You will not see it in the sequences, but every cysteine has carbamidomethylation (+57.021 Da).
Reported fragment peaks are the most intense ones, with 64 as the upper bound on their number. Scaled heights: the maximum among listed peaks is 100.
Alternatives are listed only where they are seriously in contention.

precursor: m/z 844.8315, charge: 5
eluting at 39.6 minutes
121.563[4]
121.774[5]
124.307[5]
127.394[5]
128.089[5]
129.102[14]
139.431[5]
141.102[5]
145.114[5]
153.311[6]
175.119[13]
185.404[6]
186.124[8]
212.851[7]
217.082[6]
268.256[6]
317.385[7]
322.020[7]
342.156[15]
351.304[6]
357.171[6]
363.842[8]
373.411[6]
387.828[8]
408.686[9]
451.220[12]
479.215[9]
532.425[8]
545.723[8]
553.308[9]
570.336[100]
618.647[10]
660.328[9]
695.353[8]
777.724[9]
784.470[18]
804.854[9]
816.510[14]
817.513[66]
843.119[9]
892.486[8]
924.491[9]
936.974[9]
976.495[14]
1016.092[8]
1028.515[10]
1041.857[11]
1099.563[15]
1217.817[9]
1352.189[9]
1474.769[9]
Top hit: FGHHGGNHPVKDVEKNVVMITAQNHGFAVDEATLPANLR
Match probability: 0.60
Assigned peaks:
570.336 y5
784.470 y7
342.156 b3
976.495 b18 2+
175.119 y1
451.220 a4
479.215 b4
553.308 y5-NH3

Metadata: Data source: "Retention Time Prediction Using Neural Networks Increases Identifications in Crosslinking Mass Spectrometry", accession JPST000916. The sample was obtained from Escherichia coli. Sample details: material: Fanconi anaemia monoubiquitin ligase complex; extract: SCX fractionation; fraction: SCX 25 to 28. Proteolytic enzyme: trypsin. Note that the instrument was Q Exactive.